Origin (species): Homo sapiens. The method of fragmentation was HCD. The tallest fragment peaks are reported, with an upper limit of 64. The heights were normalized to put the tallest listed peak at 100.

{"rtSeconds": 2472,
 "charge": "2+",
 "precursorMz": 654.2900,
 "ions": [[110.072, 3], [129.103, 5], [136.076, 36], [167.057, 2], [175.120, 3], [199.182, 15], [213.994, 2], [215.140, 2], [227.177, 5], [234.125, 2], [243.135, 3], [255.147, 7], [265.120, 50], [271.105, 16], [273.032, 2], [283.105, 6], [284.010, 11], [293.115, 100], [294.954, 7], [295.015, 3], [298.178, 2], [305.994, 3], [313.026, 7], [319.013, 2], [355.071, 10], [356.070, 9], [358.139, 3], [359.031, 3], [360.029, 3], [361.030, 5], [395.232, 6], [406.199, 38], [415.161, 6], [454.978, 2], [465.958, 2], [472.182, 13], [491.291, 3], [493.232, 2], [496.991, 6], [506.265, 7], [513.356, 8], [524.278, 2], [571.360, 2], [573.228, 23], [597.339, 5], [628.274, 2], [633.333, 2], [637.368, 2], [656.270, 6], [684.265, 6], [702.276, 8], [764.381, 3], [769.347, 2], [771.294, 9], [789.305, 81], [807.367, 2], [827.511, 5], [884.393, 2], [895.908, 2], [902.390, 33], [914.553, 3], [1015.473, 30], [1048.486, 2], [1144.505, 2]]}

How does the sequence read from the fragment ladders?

Charge 2+ and m/z 654.2900 put the neutral mass of the precursor at 1306.565 Da.

The y series is read from the C-terminus and starts from water plus a proton (19.018):
y2 271.105: +252.087 = a gap that fits D + H (order open)
y3 358.139: +87.034 = S
y4 415.161: +57.022 = G
y5 472.182: +57.021 = G
y6 573.228: +101.046 = T
y7 702.276: +129.048 = E
y8 789.305: +87.029 = S
y9 902.390: +113.085 = L/I
y10 1015.473: +113.083 = L/I
Interval from the last y ion to the full peptide (MH+): 292.10 = a gap that fits E + Y (order open)

The b-ion series, read from the N-terminus, with a start of 1.007 (one proton):
b2 293.115: +292.108 = a gap that fits E + Y (order open)
b3 406.199: +113.084 = L/I

These singly charged ions give only part of the sequence: <292.108>LLSETGGS<252.087>. L is written for L/I.

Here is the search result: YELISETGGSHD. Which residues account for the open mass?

- YE: calculated 292.106, observed 292.108
- HD: calculated 252.086, observed 252.087
Calculated mass 1306.568 Da; observed 1306.565 Da.

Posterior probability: 90%
Annotated peaks: immonium H (110.072) | immonium Y (136.076) | int. LI-CO (199.182) | int. EL-CO (215.140) | int. LI (227.177) | int. EL (243.135) | a2+ (265.120) | y2+ (271.105) | b2+ (293.115) | y3+ (358.139) | b3+ (406.199) | y4+ (415.161) | y5+ (472.182) | y6+ (573.228) | y7-H2O+ (684.265) | y7+ (702.276) | y8-H2O+ (771.294) | y8+ (789.305) | y9+ (902.390) | y10+ (1015.473)